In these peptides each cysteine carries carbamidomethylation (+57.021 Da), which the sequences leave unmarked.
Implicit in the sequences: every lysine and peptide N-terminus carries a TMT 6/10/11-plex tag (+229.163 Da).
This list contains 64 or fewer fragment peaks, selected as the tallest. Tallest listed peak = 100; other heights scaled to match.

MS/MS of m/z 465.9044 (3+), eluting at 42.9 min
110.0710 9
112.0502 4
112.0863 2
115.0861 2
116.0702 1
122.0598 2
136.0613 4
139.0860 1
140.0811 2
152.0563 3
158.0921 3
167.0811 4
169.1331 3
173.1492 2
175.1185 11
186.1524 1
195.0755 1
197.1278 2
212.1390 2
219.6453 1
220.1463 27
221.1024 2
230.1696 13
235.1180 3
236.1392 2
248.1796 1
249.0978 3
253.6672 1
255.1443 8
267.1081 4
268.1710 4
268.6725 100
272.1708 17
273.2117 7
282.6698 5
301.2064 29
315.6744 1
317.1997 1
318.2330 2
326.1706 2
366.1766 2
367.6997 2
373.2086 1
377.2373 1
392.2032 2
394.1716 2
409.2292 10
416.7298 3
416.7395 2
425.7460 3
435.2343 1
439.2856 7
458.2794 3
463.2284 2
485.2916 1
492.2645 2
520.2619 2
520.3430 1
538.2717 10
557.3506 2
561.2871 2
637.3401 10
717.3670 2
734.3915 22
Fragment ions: y(1) +R (175.1185) | y(2) +P (272.1708) | y(3) +H (409.2292) | y(4) +E (538.2717) | y(5) +V (637.3401) | y(6) +P (734.3915) | y(6)(2+) (367.6997) | b(1) +A (301.2064) | y(1)-NH3 (158.0921) | y(2)-NH3 (255.1443) | y(3)-NH3 (392.2032) | y(4)-H2O (520.2619) | y(6)-NH3 (717.3670) | a(1) (273.2117) | internal PVE (326.1706) | internal VEH (366.1766) | internal PVEH (463.2284) | imm H (110.0710) | imm R-NH3 (112.0863) | intact tag (230.1696)
Top hit: APS[+79.9663]PPVEHPR (0.99)
Modifications: phosphorylation on S3; Calculated monoisotopic mass: 1394.6911 Da; Precursor error: +0.2 ppm; Share of listed intensity explained: 43%; Bond coverage: 7 of 9; Species: Homo sapiens; Measured neutral mass: 1394.691 Da; Stretches of unproven order: P2-P4

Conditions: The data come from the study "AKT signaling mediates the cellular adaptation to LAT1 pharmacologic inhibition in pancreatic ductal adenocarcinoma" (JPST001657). Species: Homo sapiens. The peptides result from digestion with trypsin. These spectra were measured on Q Exactive.